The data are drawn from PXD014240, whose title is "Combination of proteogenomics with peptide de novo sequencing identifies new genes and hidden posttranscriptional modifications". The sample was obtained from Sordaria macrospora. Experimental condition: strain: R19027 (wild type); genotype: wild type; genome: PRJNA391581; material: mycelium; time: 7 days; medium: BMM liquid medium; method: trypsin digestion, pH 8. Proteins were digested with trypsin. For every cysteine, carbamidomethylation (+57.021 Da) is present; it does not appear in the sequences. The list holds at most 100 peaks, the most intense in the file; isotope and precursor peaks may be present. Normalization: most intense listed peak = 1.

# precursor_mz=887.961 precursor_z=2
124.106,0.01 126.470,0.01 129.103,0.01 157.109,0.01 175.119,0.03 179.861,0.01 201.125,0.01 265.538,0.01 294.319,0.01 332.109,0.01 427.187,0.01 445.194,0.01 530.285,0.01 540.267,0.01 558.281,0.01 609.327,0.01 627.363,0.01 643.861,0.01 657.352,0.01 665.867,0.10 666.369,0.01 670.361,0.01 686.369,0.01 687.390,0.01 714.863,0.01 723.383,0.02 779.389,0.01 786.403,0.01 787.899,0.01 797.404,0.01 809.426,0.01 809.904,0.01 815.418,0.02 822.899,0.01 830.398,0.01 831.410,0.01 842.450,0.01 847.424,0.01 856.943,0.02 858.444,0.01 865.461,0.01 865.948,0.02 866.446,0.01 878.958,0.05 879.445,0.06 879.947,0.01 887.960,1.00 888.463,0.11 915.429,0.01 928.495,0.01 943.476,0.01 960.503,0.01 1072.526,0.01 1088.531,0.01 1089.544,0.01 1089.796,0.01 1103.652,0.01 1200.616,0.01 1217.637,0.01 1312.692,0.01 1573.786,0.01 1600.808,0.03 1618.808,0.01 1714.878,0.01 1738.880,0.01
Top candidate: ISEDLKELCPTGTRR, probability 0.99
Modified residues: only the fixed ones
Elemental formula: C73H127N23O26S
Matched intensity: 93%
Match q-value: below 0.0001
From protein: Phosphoketolase (SMACR_06396, A0A8S8ZI62)
Residues: 362-376
Explained peaks: 175.12: y1 | 687.39: y6 | 847.42: y7 | 960.50: y8 | 1089.54: y9 | 1217.64: y10 | 609.33: y10^2 | 665.87: y11^2 | 723.38: y12^2 | 787.90: y13^2 | 201.13: b2 | 445.19: b4 | 558.28: b5 | 686.37: b6 | 815.42: b7 | 928.50: b8 | 1088.53: b9 | 1600.81: b14 | 157.11: y1-18 | 670.36: y6-17 | 830.40: y7-17 | 943.48: y8-17 | 1072.53: y9-17 | 1200.62: y10-17 | 657.35: y11-17^2 | 714.86: y12-17^2 | 779.39: y13-17^2 | 822.90: y14-17^2 | 427.19: b4-18 | 540.27: b5-18 | 797.40: b7-18 | 530.29: a5 | 878.96: p-18^2 | 879.45: p-17^2 | 887.96: p^2 | 332.11: SED internal | 666.37: y11^2 iso1 | 879.95: p-17^2 iso1 | 888.46: p^2 iso1